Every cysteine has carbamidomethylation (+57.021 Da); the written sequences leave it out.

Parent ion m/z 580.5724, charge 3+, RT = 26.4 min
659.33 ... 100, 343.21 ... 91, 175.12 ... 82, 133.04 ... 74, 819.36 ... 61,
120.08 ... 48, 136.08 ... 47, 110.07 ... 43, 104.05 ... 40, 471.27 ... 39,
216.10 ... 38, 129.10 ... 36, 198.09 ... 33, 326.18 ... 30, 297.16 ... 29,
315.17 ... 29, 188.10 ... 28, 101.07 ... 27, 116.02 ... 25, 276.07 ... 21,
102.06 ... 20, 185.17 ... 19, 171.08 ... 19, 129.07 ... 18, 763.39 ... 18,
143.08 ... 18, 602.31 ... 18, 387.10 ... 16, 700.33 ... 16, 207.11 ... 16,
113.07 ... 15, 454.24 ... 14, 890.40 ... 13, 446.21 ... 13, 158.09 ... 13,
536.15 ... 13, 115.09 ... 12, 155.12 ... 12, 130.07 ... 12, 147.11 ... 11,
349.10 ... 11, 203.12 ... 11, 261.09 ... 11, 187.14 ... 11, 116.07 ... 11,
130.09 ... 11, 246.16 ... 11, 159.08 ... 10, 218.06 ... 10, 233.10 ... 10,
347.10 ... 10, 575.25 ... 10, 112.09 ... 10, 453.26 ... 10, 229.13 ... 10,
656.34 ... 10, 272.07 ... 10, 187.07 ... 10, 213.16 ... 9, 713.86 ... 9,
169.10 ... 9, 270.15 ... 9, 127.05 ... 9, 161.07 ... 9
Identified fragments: 175.12 -> y1; 246.16 -> y2; 343.21 -> y3; 471.27 -> y4; 602.31 -> y5; 659.33 -> y6; 819.36 -> y7; 890.40 -> y8; 216.10 -> b2; 315.17 -> b3; 446.21 -> b4; 575.25 -> b5; 158.09 -> y1-NH3; 229.13 -> y2-NH3; 326.18 -> y3-NH3; 453.26 -> y4-H2O; 454.24 -> y4-NH3; 198.09 -> b2-H2O; 297.16 -> b3-H2O; 188.10 -> a2; 159.08 -> internal DA-CO; 169.10 -> internal PA; 187.07 -> internal DA; 218.06 -> internal CG; 233.10 -> internal ME-CO; 261.09 -> internal ME; 276.07 -> internal CD; 347.10 -> internal CDA; 349.10 -> internal CGM; 536.15 -> internal MECD; 101.07 -> immonium Q; 102.06 -> immonium E; 104.05 -> immonium M; 112.09 -> immonium R-NH3; 133.04 -> immonium C(cam)
Ranked matches:
  NTVMECDACGMQPAR, 99%
Matched intensity: 65%; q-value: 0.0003; Neutral mass: 1738.695 Da

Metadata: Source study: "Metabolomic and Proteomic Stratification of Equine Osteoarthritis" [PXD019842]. Derived from Equus caballus. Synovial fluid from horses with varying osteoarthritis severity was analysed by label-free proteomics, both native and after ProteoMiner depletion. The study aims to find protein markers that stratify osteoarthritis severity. Experimental condition: material: synovial fluid; extract: native (no depletion). The sample was digested using trypsin. Tandem mass spectra were obtained on Q Exactive.